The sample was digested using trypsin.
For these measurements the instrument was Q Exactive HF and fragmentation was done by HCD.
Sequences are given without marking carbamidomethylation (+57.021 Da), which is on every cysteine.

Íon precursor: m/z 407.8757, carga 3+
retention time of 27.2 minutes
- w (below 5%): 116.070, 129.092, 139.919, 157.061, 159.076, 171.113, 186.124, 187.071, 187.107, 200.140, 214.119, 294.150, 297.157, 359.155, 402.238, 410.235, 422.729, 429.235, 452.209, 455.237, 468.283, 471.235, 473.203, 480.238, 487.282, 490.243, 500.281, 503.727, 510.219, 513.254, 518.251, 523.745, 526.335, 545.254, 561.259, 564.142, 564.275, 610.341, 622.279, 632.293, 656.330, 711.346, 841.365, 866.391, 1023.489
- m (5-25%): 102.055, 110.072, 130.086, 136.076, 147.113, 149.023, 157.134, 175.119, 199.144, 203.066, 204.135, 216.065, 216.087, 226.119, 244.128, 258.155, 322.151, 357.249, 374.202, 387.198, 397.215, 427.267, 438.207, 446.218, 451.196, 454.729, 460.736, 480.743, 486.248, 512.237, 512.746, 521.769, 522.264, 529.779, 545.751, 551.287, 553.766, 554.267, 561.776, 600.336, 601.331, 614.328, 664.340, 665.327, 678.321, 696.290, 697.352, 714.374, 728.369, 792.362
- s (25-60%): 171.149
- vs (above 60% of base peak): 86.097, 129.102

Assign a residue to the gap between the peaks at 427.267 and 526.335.
The residue mass of valine (V) is 99.068, which matches the gap of 99.068.

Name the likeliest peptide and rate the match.
KGQLVADSEM(+15.99)K
Probability correct: 99%

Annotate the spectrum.
147.113 (y1) | 294.150 (y2) | 510.219 (y4) | 696.290 (y6) | 454.729 (y8^2) | 186.124 (b2) | 427.267 (b4) | 526.335 (b5) | 129.102 (y1-18) | 130.086 (y1-17) | 632.293 (y6-64) | 446.218 (y8-17^2) | 297.157 (b3-17) | 410.235 (b4-17) | 86.097 (immonium L/I) | 102.055 (immonium E)

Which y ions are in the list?
y1, y2, y4, y6 and y8.

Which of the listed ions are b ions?
b2, b4 and b5.